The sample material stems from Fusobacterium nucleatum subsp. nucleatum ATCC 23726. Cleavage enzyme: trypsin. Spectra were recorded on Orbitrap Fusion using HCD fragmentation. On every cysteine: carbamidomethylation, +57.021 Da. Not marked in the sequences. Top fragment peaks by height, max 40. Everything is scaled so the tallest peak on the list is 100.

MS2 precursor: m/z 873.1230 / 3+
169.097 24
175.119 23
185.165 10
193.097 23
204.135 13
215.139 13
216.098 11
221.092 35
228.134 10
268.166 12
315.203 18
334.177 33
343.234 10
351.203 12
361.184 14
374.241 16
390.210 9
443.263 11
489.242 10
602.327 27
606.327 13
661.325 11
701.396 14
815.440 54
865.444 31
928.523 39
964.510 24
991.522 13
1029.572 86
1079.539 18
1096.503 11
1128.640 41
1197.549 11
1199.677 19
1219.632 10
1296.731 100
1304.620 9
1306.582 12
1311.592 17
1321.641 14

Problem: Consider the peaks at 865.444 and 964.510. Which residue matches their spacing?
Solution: Spacing 99.066 -> valine (V), residue mass 99.068.

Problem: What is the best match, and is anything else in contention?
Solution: KSQVYSTAVDNQPAVTINVLQGER [secure, 99%]

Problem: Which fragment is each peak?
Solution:
* 1296.731 = y12
* 1029.572 = y9
* 815.440 = y7
* 1128.640 = y10
* 928.523 = y8
* 865.444 = b8
* 602.327 = y5
* 169.097 = int. PA
* 964.510 = b9
* 175.119 = y1
* 1199.677 = y11
* 1079.539 = b10
* 701.396 = y6
* 1321.641 = b12
* 361.184 = y3
* 606.327 = b5
* 215.139 = int. TI
* 268.166 = int. PAV
* 351.203 = y6++
* 443.263 = b4
* 661.325 = b12++
* 216.098 = int. SQ
* 489.242 = y4
* 228.134 = int. QV
* 1304.620 = b12-NH3

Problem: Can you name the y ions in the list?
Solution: y1, y3, y4, y5, y6, y7, y8, y9, y10, y11 and y12.

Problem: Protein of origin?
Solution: Chaperone protein DnaK (dnaK, Q8RH05), residues 393 to 416.

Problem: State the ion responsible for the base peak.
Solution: m/z 1296.731 is y12: the last 12 residues (PAVTINVLQGER), charge 1+.